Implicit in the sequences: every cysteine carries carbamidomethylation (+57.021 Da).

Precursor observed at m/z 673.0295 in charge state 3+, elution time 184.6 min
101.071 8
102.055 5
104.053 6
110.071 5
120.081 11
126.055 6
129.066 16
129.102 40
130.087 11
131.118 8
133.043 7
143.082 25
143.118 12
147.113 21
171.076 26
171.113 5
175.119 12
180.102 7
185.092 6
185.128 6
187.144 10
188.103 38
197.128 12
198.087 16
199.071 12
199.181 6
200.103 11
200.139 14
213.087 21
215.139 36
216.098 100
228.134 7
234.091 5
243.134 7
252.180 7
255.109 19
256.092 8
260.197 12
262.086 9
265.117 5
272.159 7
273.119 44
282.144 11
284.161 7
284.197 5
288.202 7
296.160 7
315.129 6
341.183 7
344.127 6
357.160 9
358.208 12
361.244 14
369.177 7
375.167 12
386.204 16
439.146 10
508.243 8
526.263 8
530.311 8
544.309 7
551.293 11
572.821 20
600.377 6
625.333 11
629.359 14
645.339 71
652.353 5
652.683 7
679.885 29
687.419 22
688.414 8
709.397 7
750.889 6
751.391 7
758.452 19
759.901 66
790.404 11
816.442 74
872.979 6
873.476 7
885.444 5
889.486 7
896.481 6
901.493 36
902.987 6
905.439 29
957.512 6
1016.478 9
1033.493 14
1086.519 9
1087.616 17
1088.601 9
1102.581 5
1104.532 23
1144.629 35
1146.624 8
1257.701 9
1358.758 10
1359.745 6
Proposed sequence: NTGIICTIGPASRSVETLK - firm, 99%
Mods: only the fixed ones
Precursor error: -0.3 ppm
Matched intensity: 57%
Bond coverage: 11 of 18
Observed mass: 2016.067 Da
Assigned peaks:
102.055  imm E
129.102  y1-18
130.087  y1-17
133.043  imm C(cam)
143.118  GI-28 internal
147.113  y1
171.113  GI internal
187.144  TI-28 internal
188.103  a2
197.128  TI-18 internal
198.087  b2-18
199.071  b2-17
215.139  TI internal
216.098  b2
234.091  CT-28 internal
255.109  b3-18
256.092  b3-17
260.197  y2
262.086  CT internal
272.159  TGI internal
273.119  b3
284.197  GII internal
357.160  ICT-18 internal
358.208  a4
361.244  y3
369.177  b4-17
375.167  ICT internal
386.204  b4
544.309  y10^2
572.821  y11^2
629.359  y12^2
679.885  y13^2
750.889  y14-18^2
751.391  y14-17^2
759.901  y14^2
816.442  y15^2
872.979  y16^2
873.476  y16^2 M+1
901.493  y17^2
1087.616  y10
1144.629  y11
1358.758  y13

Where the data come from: Species sampled: Homo sapiens. The sample: material: formalin-fixed paraffin-embedded tumor tissue; clinical group: diffuse large B-cell lymphoma; mixed: patient tumor and super-SILAC cell line standard; extract: tryptic peptides, strong anion exchange fractionation. Digestion protease: trypsin. Fragmentation type: HCD.